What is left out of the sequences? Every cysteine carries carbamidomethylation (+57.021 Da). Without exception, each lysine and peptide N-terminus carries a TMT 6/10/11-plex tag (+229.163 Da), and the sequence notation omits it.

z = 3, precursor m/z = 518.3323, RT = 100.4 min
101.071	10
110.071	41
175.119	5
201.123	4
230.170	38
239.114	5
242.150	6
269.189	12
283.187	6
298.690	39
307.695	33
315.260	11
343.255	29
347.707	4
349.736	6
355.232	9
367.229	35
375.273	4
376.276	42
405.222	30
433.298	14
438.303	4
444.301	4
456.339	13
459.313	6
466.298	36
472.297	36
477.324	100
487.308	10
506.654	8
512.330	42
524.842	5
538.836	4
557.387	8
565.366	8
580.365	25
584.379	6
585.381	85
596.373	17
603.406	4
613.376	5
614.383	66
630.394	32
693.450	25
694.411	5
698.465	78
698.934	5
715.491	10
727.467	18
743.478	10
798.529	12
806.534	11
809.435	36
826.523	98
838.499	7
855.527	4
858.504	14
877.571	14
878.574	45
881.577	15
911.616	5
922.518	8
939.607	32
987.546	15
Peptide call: LEILQIHTK, 99%
Modified residues: only the fixed ones
Calculated monoisotopic mass: 1551.9754 Da
Precursor mass error: -0.2 ppm
Explained intensity: 64%
Bond coverage: 8 of 8
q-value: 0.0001
Identified fragments:
101.071	10 <imm. Q>
110.071	41 <imm. H>
175.119	5 <unknown>
201.123	4 <unknown>
230.170	38 <whole tag>
239.114	5 <int(HT)>
242.150	6 <int(LQ)>
269.189	12 <unknown>
283.187	6 <unknown>
298.690	39 <y3-18^2>
307.695	33 <y3^2>
315.260	11 <a1>
343.255	29 <b1>
347.707	4 <unknown>
349.736	6 <unknown>
355.232	9 <y4-18^2>
367.229	35 <unknown>
375.273	4 <unknown>
376.276	42 <y1>
405.222	30 <unknown>
433.298	14 <unknown>
438.303	4 <unknown>
444.301	4 <a2>
456.339	13 <unknown>
459.313	6 <y2-18>
466.298	36 <unknown>
472.297	36 <b2>
477.324	100 <y2>
487.308	10 <unknown>
506.654	8 <unknown>
512.330	42 <p-18^3>
524.842	5 <unknown>
538.836	4 <b7^2>
557.387	8 <a3>
565.366	8 <unknown>
580.365	25 <unknown>
584.379	6 <unknown>
585.381	85 <b3>
596.373	17 <y3-18>
603.406	4 <unknown>
613.376	5 <unknown>
614.383	66 <y3>
630.394	32 <unknown>
693.450	25 <unknown>
694.411	5 <unknown>
698.465	78 <b4>
698.934	5 <unknown>
715.491	10 <unknown>
727.467	18 <y4>
743.478	10 <unknown>
798.529	12 <a5>
806.534	11 <unknown>
809.435	36 <unknown>
826.523	98 <b5>
838.499	7 <y5-17>
855.527	4 <y5>
858.504	14 <unknown>
877.571	14 <unknown>
878.574	45 <unknown>
881.577	15 <unknown>
911.616	5 <a6>
922.518	8 <unknown>
939.607	32 <b6>
987.546	15 <unknown>
Further peaks fit a co-eluting peptide: HVVEDLITQIR (3+, m/z 517.97): y1 175.119, b2 466.298, b3 565.366, y5 630.394, b4 694.411, y6 743.478, b5 809.435, y7 858.504, b6 922.518, y8 987.546

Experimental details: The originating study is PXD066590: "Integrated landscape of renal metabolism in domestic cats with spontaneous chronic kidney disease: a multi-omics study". The sample material stems from Felis catus. Sample conditions: material: kidney medulla. The peptides result from digestion with trypsin. Measured on Orbitrap Fusion Lumos.